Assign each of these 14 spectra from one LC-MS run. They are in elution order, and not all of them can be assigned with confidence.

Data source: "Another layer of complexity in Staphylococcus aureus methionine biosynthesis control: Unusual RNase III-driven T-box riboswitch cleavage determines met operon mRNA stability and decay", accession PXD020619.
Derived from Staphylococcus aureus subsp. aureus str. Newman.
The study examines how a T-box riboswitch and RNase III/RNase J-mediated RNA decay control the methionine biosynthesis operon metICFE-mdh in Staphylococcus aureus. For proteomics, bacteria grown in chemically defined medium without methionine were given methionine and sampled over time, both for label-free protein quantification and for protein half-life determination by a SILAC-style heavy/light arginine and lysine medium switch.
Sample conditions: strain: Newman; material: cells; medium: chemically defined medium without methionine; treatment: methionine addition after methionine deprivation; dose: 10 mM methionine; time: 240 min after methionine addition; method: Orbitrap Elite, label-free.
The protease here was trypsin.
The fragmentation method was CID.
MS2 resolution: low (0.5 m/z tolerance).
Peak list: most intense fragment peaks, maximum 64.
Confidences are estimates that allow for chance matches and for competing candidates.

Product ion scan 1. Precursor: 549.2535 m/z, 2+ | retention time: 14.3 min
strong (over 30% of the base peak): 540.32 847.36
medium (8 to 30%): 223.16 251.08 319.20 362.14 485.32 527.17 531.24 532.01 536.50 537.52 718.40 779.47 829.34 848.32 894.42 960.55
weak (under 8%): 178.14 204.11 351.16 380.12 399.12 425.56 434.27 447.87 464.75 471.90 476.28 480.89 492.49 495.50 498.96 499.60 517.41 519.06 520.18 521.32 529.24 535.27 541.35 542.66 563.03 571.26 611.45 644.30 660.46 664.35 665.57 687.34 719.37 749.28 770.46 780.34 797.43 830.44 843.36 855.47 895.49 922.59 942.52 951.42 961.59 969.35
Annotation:
ion	m/z
y2	204.11
a2	223.16
b2	251.08
y3	319.20
b3-H2O	362.14
b3	380.12
y4	434.27
b4	527.17
p-H2O^2+	540.32
y5	571.26
b5	664.35
y6	718.40
y6 13C	719.37
b6	779.47
b6 13C	780.34
y7-H2O	829.34
y7	847.36
y7 13C	848.32
b7	894.42
b7 13C	895.49
y8-H2O	942.52
b8	951.42
y8	960.55
y8 13C	961.59
Plausible peptides:
#1 HIEFHDN(deam)GK (confidence 99%)
Modifications: deamidation on N7 | Elemental formula: C48H68N14O16 | Explained intensity: 63% | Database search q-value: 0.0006

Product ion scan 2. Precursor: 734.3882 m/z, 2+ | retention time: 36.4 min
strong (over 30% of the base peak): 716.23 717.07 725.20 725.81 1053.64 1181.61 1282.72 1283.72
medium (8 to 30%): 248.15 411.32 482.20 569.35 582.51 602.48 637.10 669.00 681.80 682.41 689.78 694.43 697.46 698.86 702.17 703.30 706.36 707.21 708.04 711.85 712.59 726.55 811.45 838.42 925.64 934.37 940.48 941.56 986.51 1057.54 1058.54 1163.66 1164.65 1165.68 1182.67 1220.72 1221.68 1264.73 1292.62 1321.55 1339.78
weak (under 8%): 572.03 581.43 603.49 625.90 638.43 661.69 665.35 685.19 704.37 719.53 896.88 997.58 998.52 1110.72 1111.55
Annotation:
ion	m/z
y2	248.15
y3	411.32
y4	482.20
y5	581.43
y10-H2O^2+	582.51
y6-NH3	665.35
y6	682.41
p-H2O^2+	725.20
y7	811.45
y8	940.48
y8 13C	941.56
b8	986.51
y9	1053.64
b9	1057.54
b9 13C	1058.54
y10-H2O	1163.66
y10-NH3	1164.65
y10-NH3 13C	1165.68
y10	1181.61
y10 13C	1182.67
b10	1220.72
b10 13C	1221.68
y11	1282.72
y11 13C	1283.72
b11	1321.55
Plausible peptides:
#1 (cam)-KTQLEETVAYTK (confidence 55%)
#2 K(cam)TQLEETVAYTK (confidence 20%)

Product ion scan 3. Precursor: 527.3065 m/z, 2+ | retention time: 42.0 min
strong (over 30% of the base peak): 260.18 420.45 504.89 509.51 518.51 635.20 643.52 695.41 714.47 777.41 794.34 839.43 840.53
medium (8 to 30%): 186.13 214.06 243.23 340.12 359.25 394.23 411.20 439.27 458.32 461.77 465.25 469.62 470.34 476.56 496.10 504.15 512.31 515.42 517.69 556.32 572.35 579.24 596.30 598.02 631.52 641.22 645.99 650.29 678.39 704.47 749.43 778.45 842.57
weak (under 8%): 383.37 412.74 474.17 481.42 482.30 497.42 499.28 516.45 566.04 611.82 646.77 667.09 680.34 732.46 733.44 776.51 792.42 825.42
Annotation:
ion	m/z
y2	260.18
b3	340.12
y3	359.25
b4-NH3	394.23
b4	411.20
y4	458.32
b5-NH3	465.25
y9^2+	470.34
b5	482.30
p-H2O^2+	518.51
y5	572.35
b6-NH3	579.24
b6	596.30
y6	643.52
b7-NH3	678.39
b7	695.41
y7	714.47
b8-H2O	776.51
b8-NH3	777.41
b8-NH3 13C	778.45
b8	794.34
y8-NH3	825.42
y8	842.57
Plausible peptides:
#1 (cam)-GPQAANVVKL (confidence 60%)

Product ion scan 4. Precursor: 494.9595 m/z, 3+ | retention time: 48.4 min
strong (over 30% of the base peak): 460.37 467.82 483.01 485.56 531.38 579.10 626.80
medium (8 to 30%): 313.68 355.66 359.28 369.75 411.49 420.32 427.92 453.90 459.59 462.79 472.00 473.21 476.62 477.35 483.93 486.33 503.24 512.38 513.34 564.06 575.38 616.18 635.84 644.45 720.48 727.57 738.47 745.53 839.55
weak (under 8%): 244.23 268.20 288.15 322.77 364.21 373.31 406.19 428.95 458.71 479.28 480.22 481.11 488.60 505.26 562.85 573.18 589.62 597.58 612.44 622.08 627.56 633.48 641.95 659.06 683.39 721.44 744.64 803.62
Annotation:
ion	m/z
y6^2+	322.77
y3	359.28
b6^2+	369.75
y7^2+	373.31
b7-H2O^2+	411.49
b7^2+	420.32
y4	460.37
b8-H2O^2+	467.82
b4 or b9^2+	512.38
y5	531.38
b10^2+	562.85
y11^2+	635.84
y6	644.45
b6-H2O	720.48
b6	738.47
y7	745.53
b7	839.55
Plausible peptides:
#1 VIK(cam)NPETIATAIR (confidence 60%)
#2 (cam)-VIKNPETIATAIR (confidence 10%)
#3 VIKNPE(cam)TIATAIR (confidence 5%)

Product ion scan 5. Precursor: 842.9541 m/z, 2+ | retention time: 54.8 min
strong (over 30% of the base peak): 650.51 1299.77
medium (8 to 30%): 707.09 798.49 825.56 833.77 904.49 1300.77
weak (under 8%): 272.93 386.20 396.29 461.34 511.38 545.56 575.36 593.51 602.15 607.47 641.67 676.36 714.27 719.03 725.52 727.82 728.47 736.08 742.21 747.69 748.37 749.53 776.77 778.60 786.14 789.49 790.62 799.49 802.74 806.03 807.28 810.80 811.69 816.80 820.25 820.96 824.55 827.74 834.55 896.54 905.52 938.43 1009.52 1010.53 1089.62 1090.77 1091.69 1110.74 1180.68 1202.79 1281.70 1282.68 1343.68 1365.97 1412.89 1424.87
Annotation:
ion	m/z
b4	386.20
y9^2+	545.56
y5	575.36
y11^2+	650.51
y6	676.36
y12^2+	707.09
y14^2+	786.14
y7	789.49
y7 13C	790.62
p-H2O^2+	833.77
b8	896.54
y8	904.49
y8 13C	905.52
y9	1089.62
y9 13C	1090.77
b10	1110.74
y11-NH3	1282.68
y11	1299.77
y11 13C	1300.77
y12	1412.89
Plausible peptides:
#1 NSAIPLK(cam)DLTNTNAR (confidence 90%)
Modifications: carbamidomethylation on K7 | Elemental formula: C70H121N23O25 | Explained intensity: 71% | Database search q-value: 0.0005

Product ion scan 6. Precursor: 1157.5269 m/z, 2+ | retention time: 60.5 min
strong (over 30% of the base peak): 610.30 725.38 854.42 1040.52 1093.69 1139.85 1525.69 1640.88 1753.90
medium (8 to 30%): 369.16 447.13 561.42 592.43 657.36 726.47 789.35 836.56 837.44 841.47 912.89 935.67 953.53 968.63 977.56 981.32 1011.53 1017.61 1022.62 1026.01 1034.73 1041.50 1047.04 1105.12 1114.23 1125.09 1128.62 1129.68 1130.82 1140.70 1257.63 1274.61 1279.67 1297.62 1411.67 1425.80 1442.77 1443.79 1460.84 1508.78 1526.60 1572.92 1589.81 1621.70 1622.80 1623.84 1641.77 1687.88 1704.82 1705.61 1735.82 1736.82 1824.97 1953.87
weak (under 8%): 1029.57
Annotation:
ion	m/z
b5	561.42
y5-H2O	592.43
y5	610.30
b6-NH3	657.36
y6	725.38
y6 13C	726.47
b7	789.35
y7	854.42
y16^2+	912.89
y8	953.53
y17-H2O^2+	968.63
y17^2+	977.56
b9	1017.61
y18^2+	1034.73
y9	1040.52
y9 13C	1041.50
b10-H2O	1128.62
b11-NH3	1257.63
b11	1274.61
y11-H2O	1279.67
y11	1297.62
y12	1411.67
b13-H2O	1442.77
b13	1460.84
y13-NH3	1508.78
y13	1525.69
y13 13C	1526.60
b14	1589.81
y14-H2O	1622.80
y14-H2O 13C	1623.84
y14	1640.88
y14 13C	1641.77
b15	1704.82
y15-H2O	1735.82
y15-NH3	1736.82
y15	1753.90
y16	1824.97
y17	1953.87
Plausible peptides:
#1 FVNEALDNNEQSVEDYKN(deam)GK (confidence 90%)
Modifications: deamidation on N18 | Elemental formula: C98H148N26O39 | Explained intensity: 70% | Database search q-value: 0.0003

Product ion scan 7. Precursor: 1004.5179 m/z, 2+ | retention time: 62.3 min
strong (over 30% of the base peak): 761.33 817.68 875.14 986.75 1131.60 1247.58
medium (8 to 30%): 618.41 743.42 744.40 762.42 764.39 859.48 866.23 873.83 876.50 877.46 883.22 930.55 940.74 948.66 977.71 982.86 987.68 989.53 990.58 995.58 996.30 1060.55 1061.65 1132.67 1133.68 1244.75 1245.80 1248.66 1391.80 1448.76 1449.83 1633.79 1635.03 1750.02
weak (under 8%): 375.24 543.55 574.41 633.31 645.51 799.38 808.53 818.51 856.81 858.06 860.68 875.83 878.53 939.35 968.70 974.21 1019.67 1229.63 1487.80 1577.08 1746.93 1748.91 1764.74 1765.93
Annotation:
ion	m/z
b3	375.24
y7	633.31
y8-H2O	743.42
y8-NH3	744.40
y8	761.33
y8 13C	762.42
b7	764.39
y17-H2O^2+	808.53
y17^2+	817.68
b8-H2O	859.48
y18^2+	875.14
y9	876.50
b8	877.46
b8 13C	878.53
b18^2+	883.22
b9-H2O	930.55
b9	948.66
y10	989.53
y10 13C	990.58
p-H2O^2+	995.58
p-NH3^2+	996.30
b10	1019.67
y11	1060.55
y11 13C	1061.65
y12	1131.60
b11	1132.67
b11 13C	1133.68
b12-H2O	1229.63
y13	1244.75
y13 13C	1245.80
b12	1247.58
b12 13C	1248.66
y14	1391.80
y15	1448.76
y15 13C	1449.83
y17	1633.79
b18-H2O	1746.93
y18	1748.91
Plausible peptides:
#1 MKN(deam)GKGFIAALDQSGGSTPK (confidence 98%)
Modifications: deamidation on N3 | Elemental formula: C86H142N24O29S | Explained intensity: 75% | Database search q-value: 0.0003

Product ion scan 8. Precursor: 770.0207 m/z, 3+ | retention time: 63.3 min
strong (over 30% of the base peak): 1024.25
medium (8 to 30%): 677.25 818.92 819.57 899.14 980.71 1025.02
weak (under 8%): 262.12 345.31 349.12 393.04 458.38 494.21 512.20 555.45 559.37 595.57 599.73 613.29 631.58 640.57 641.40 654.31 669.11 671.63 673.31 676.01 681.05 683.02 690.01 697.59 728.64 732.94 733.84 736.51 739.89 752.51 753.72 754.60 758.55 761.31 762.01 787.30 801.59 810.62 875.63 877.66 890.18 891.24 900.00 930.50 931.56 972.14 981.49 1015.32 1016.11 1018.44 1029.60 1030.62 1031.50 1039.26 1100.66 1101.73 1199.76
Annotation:
ion	m/z
b2	262.12
y3	345.31
y4	458.38
b4-H2O	494.21
b10^2+	555.45
y5	559.37
y12^2+	669.11
y6	673.31
y19-H2O^3+	677.25
b13^2+	690.01
y13^2+	697.59
y14^2+	732.94
b14^2+	754.60
y7	801.59
y17^2+	899.14
y8	930.50
y8 13C	931.56
y18^2+	980.71
y19^2+	1024.25
y9	1029.60
y9 13C	1030.62
b19^2+	1039.26
y10	1100.66
y10 13C	1101.73
y11	1199.76
Plausible peptides:
#1 TC(cam)SYC(cam)N(deam)GAGHVAVEQNTILGR (confidence 98%)
Modifications: carbamidomethylation on C2, carbamidomethylation on C5 and deamidation on N6 | Elemental formula: C94H150N30O34S2 | Explained intensity: 59% | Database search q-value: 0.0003

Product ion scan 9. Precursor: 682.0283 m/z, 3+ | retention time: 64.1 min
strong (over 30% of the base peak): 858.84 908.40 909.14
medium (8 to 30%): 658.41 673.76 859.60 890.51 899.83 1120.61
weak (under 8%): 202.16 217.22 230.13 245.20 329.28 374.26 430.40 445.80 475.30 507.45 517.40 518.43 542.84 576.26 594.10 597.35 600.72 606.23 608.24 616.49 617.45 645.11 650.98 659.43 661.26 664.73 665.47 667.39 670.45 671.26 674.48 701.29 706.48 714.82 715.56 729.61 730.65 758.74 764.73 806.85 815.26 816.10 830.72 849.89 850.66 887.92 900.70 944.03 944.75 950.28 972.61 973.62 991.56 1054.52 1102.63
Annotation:
ion	m/z
b2	230.13
y5	517.40
y5 13C	518.43
y11^2+	608.24
y6	616.49
y6 13C	617.45
b12^2+	658.41
b7	715.56
y7	729.61
y7 13C	730.65
y15^2+	815.26
y16^2+ or y8	858.84
b17^2+ or y17-NH3^2+	899.83
y17^2+	908.40
Plausible peptides:
#1 (cam)-TAVSNNADNKNELVSLAVK (confidence 70%)

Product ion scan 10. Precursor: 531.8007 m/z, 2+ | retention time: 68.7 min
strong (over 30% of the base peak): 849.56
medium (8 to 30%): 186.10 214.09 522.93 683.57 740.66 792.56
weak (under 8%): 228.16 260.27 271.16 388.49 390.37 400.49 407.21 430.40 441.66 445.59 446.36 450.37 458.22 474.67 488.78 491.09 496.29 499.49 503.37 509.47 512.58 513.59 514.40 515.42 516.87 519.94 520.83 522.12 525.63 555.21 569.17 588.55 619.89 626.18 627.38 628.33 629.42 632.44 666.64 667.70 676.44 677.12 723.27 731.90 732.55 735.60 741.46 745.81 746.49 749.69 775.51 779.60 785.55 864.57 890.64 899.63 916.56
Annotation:
ion	m/z
a2	186.10
b2	214.09
b3	271.16
p-H2O^2+	522.93
y5	588.55
y6	735.60
y7	792.56
y8	849.56
b9	916.56
Plausible peptides:
#1 (cam)-GVGGFNTILK (confidence 40%)

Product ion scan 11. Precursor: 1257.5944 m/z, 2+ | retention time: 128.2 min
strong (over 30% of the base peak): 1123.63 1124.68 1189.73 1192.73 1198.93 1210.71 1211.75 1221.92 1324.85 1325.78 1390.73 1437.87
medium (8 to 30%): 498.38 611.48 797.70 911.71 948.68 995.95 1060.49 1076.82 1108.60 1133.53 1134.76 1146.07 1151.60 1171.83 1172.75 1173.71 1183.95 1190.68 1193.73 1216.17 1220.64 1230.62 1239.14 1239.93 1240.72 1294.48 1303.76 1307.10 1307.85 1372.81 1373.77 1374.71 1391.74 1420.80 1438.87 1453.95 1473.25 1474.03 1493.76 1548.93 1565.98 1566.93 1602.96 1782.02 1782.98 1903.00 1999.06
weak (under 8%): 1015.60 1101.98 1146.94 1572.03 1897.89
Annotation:
ion	m/z
y4	498.38
y5	611.48
y6	797.70
y7	911.71
b8	948.68
b9	1076.82
y9	1123.63
y9 13C	1124.68
b10-H2O	1171.83
b10	1189.73
b10 13C	1190.68
y10	1210.71
y10 13C	1211.75
b11	1303.76
y11	1324.85
y11 13C	1325.78
b12-H2O	1372.81
b12-NH3	1373.77
b12-NH3 13C	1374.71
b12	1390.73
b12 13C	1391.74
y12-NH3	1420.80
y12	1437.87
y12 13C	1438.87
y13-NH3	1548.93
y13	1565.98
y13 13C	1566.93
b14	1602.96
y15	1782.02
y15 13C	1782.98
b16	1903.00
b17-NH3	1999.06
Plausible peptides:
#1 NLFIEDSEQLNSPDNWLYSTK as its M+1 isotope (confidence 99%)
Modifications: none | Elemental formula: C112H165N27O39 | Explained intensity: 64% | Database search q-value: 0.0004

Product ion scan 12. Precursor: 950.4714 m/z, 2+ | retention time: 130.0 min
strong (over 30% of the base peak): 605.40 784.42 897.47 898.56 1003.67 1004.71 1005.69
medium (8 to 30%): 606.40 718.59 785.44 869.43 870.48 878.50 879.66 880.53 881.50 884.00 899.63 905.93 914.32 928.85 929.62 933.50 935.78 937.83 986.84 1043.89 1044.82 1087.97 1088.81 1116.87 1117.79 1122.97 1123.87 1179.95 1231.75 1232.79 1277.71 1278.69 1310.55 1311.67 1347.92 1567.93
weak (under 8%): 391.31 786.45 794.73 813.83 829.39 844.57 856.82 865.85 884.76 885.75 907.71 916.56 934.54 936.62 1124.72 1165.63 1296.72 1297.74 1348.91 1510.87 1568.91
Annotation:
ion	m/z
y5	605.40
y6	718.59
b6	784.42
a7	869.43
b7	897.47
y9	1003.67
b10-NH3	1165.63
y11	1231.75
y11 13C	1232.79
b11-H2O	1277.71
Plausible peptides:
#1 (cam)-IYGYDDIPSTLPVFDK (confidence 35%)

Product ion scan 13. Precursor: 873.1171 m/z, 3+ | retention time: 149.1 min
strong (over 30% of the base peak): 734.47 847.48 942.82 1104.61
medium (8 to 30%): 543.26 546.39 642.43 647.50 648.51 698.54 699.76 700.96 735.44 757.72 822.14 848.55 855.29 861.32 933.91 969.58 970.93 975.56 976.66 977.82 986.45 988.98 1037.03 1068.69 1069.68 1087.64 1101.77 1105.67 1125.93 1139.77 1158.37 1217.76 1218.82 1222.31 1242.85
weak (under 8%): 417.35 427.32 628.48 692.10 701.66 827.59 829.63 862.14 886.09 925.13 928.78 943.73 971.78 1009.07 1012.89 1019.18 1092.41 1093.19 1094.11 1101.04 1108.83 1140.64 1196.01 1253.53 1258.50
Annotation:
ion	m/z
y3	417.35
y4	546.39
b6	642.43
y5	647.50
y5 13C	648.51
b13-H2O^2+	692.10
y6	734.47
y6 13C	735.44
b14^2+	757.72
b15^2+	822.14
y7-H2O	829.63
y7	847.48
y7 13C	848.55
b16^2+	886.09
b17^2+	942.82
b9	969.58
y8	975.56
b18^2+	986.45
y17^2+	988.98
b10	1068.69
b10 13C	1069.68
y9-NH3	1087.64
y9	1104.61
y9 13C	1105.67
b11	1139.77
b11 13C	1140.64
y10	1217.76
y10 13C	1218.82
b22^2+	1222.31
Plausible peptides:
#1 VKN(deam)GLEPTEVANFLEQLSTEIER (confidence 90%)
Modifications: deamidation on N3 | Elemental formula: C114H185N29O41 | Explained intensity: 66% | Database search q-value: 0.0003

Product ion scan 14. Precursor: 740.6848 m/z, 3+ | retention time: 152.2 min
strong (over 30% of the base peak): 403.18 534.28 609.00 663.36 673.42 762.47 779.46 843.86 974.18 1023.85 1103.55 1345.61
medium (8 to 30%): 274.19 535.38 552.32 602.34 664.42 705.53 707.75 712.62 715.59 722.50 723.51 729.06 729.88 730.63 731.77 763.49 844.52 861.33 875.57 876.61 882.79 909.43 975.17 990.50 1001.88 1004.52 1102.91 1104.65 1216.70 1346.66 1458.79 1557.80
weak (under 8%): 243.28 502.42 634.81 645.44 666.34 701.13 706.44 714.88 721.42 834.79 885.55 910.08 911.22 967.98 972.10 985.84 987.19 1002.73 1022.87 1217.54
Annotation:
ion	m/z
y2	274.19
b3 or y3	403.18
b4	502.42
y4	534.28
y4 13C	535.38
b9^2+	552.32
b10^2+	609.00
y5-H2O	645.44
y5	663.36
y5 13C	664.42
b11^2+	673.42
b12^2+	729.88
y6	762.47
y6 13C	763.49
b13^2+	779.46
b14^2+	843.86
b7	861.33
y7	875.57
y7 13C	876.61
b15^2+ or y15^2+	909.43
b16^2+	974.18
b8	990.50
y8	1004.52
b17^2+	1023.85
b9	1103.55
b9 13C	1104.65
b10	1216.70
b10 13C	1217.54
b11	1345.61
b11 13C	1346.66
b12	1458.79
b13	1557.80
Plausible peptides:
#1 (cam)-VDMVDDEELLELVEMEVR (confidence 30%)
#2 VD(cam)MVDDEELLELVEMEVR (confidence 10%)
#3 VDMVDD(cam)EELLELVEMEVR (confidence 5%)
#4 VDMVD(cam)DEELLELVEMEVR (confidence 5%)